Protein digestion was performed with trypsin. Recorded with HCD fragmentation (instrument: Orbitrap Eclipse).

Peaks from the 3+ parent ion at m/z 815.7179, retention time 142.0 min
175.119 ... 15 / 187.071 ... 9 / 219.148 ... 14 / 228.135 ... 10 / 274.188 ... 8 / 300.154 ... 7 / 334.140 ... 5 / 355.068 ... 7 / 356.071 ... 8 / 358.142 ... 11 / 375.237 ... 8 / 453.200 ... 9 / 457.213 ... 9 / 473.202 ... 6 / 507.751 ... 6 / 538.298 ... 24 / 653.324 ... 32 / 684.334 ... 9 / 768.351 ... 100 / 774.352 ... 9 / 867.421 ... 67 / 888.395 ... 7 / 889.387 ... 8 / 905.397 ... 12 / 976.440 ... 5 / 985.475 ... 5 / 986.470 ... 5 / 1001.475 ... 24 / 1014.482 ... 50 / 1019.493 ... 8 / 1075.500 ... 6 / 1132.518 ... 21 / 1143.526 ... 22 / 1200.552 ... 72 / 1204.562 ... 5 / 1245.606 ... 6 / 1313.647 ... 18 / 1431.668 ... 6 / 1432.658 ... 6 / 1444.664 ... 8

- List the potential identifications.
  AGVPMEVM[Oxidation]GLMLGEFVDDYTVR (high) / AGVPM[Oxidation]EVMGLMLGEFVDDYTVR (very low)
Too few site-determining ions to place the modification firmly.

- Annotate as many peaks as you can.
  y(1) at 175.119, internal GE at 187.071, b(3) at 228.135, y(2) at 274.188, internal LGE at 300.154, internal GEF at 334.140, internal PME at 358.142, y(3) at 375.237, internal VPME at 457.213, y(8)^2 at 507.751, y(4) at 538.298, y(5) at 653.324, b(7) at 684.334, y(6) at 768.351, y(7) at 867.421, b(9) at 888.395, y(17)-18^2 at 986.470, b(10) at 1001.475, y(8) at 1014.482, b(11) at 1132.518, y(9) at 1143.526, y(10) at 1200.552, b(12) at 1245.606, y(11) at 1313.647, b(14) at 1431.668, y(12) at 1444.664

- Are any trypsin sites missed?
  None.

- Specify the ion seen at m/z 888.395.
  For m/z 888.395, the assignment is b(9): the first 9 residues (AGVPMEVMG), charge 1+.